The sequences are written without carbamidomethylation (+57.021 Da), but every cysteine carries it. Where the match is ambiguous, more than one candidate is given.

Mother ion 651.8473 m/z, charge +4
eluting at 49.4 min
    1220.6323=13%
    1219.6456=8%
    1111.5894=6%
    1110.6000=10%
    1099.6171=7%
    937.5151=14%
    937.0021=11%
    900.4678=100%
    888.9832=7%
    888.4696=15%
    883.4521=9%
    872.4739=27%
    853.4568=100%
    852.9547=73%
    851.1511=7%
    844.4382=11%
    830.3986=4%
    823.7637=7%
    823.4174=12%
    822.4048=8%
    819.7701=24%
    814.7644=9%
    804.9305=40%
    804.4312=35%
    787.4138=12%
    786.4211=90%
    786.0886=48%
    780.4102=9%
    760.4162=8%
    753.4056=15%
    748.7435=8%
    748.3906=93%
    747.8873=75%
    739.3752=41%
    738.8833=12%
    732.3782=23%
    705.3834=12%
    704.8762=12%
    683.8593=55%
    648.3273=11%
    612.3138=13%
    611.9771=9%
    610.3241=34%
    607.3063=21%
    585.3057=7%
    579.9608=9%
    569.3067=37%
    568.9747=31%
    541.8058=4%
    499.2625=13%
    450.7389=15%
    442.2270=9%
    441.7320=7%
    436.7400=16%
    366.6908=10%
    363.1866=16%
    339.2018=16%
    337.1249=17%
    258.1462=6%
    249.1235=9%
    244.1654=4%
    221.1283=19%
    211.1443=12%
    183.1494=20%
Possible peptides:
#1 FTNQR(me)APAPLQFGGLR(me)GSAPFSEK 85%
Modified residues: methylation on R5 and methylation on R16; Elemental formula: C118H182N34O33; Calculated mass: 2603.3609 Da; Matched intensity: 83%; Bonds covered: 13 of 23; From protein: Death-inducer obliterator 1 (DIDO1, Q9BTC0); Order taken from the database: N3-Q4, R5-A6, G13-R16, G17-A19, P20-F21, S22-K24
Fragment assignments:
    1220.6323=13% (n/a)
    1219.6456=8% (y12)
    1111.5894=6% (n/a)
    1110.6000=10% (b10)
    1099.6171=7% (n/a)
    937.5151=14% (n/a)
    937.0021=11% (y18++)
    900.4678=100% (b8)
    888.9832=7% (n/a)
    888.4696=15% (y17++)
    883.4521=9% (b8-NH3)
    872.4739=27% (a8)
    853.4568=100% (y16++ isotope)
    852.9547=73% (y16++)
    851.1511=7% (n/a)
    844.4382=11% (y16-NH3++)
    830.3986=4% (n/a)
    823.7637=7% (n/a)
    823.4174=12% (n/a)
    822.4048=8% (y8)
    819.7701=24% (y23+++)
    814.7644=9% (n/a)
    804.9305=40% (y15++ isotope)
    804.4312=35% (y15++)
    787.4138=12% (n/a)
    786.4211=90% (y22+++ isotope)
    786.0886=48% (y22+++)
    780.4102=9% (n/a)
    760.4162=8% (n/a)
    753.4056=15% (n/a)
    748.7435=8% (n/a)
    748.3906=93% (y14++ isotope)
    747.8873=75% (y14++)
    739.3752=41% (y14-NH3++)
    738.8833=12% (y14-H2O++)
    732.3782=23% (b6)
    705.3834=12% (y20+++)
    704.8762=12% (n/a)
    683.8593=55% (y13++)
    648.3273=11% (n/a)
    612.3138=13% (n/a)
    611.9771=9% (n/a)
    610.3241=34% (y12++)
    607.3063=21% (y5)
    585.3057=7% (n/a)
    579.9608=9% (n/a)
    569.3067=37% (y16+++ isotope)
    568.9747=31% (y16+++)
    541.8058=4% (n/a)
    499.2625=13% (b9++)
    450.7389=15% (b8++)
    442.2270=9% (b8-NH3++)
    441.7320=7% (b8-H2O++)
    436.7400=16% (n/a)
    366.6908=10% (b6++)
    363.1866=16% (y3)
    339.2018=16% (internal PLQ)
    337.1249=17% (n/a)
    258.1462=6% (y2-H2O)
    249.1235=9% (b2)
    244.1654=4% (n/a)
    221.1283=19% (a2)
    211.1443=12% (internal PL)
    183.1494=20% (internal PL-CO)

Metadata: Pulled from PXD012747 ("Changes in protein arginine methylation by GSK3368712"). Taxon: Homo sapiens. The proteins were cleaved with trypsin. Precursors were fragmented using HCD.